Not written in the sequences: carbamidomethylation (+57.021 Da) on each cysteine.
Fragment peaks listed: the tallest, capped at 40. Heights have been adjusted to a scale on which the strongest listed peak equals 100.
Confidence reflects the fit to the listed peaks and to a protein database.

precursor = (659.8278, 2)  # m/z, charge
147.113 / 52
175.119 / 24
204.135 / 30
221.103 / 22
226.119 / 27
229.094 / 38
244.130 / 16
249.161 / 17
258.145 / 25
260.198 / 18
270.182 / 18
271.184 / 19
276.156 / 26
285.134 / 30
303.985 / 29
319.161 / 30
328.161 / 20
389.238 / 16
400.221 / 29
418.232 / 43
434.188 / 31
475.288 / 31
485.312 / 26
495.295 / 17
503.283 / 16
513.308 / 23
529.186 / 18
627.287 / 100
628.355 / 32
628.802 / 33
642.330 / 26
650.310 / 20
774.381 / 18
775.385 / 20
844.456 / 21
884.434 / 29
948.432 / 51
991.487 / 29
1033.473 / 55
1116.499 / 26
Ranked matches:
1. NNVM[+15.9949]NQVNELK - 0.99
Modified residues: oxidation on M4
Mass error: +4.8 ppm
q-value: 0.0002
Residues whose order the peaks leave open: N5-V7
Fragment annotation: 147.113 [y1] | 229.094 [b2] | 260.198 [y2] | 328.161 [b3] | 389.238 [y3] | 503.283 [y4] | 844.456 [y7] | 991.487 [y8]

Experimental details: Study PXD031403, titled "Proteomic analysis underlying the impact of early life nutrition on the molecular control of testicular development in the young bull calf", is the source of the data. Species: Bos taurus. Sample conditions: material: testes parenchyma. Peptides were produced with trypsin as the protease. Recorded with HCD fragmentation (instrument: Q Exactive).